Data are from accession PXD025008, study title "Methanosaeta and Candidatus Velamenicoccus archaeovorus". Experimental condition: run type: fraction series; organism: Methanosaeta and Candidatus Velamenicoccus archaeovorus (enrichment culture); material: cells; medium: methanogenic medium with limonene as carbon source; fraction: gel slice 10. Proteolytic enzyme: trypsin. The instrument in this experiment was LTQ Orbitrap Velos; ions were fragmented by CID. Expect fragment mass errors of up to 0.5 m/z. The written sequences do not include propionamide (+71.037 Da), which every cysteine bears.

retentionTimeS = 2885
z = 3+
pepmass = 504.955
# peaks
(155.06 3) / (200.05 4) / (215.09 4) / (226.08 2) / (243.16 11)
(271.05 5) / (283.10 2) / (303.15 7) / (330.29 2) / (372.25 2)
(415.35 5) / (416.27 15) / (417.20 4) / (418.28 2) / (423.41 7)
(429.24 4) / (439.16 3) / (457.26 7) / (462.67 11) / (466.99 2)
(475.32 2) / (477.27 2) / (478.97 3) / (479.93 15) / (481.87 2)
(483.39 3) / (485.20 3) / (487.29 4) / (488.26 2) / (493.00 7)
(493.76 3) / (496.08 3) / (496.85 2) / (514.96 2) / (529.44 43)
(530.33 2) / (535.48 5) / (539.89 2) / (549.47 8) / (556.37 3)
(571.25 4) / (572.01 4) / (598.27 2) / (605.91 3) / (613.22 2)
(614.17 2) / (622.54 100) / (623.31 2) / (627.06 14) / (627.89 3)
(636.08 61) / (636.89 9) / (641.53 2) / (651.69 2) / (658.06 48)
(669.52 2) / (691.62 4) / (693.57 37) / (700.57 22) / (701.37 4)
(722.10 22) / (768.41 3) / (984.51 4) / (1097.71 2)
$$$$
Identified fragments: y3 +GAR 303.15; y4 +I 416.27; y5 +I 529.44; y9++ 514.96; y11++ +EL 636.08; y12++ +E 700.57; b2 +IE 243.16; b4 +EL 485.20; b8 984.51; b8++ 493.00; b9 +I 1097.71; b9++ 549.47; b10++ +I 605.91; y11-H2O++ 627.06; a2 215.09; y4 iso1 417.20; y5 iso1 530.33
First choice: IEELKGQWIIGAR
Conf.: 99%
Modified residues: none | Molecular formula: C69H113N19O19 | Calculated mass: 1511.8460 Da | Explained intensity: 37% | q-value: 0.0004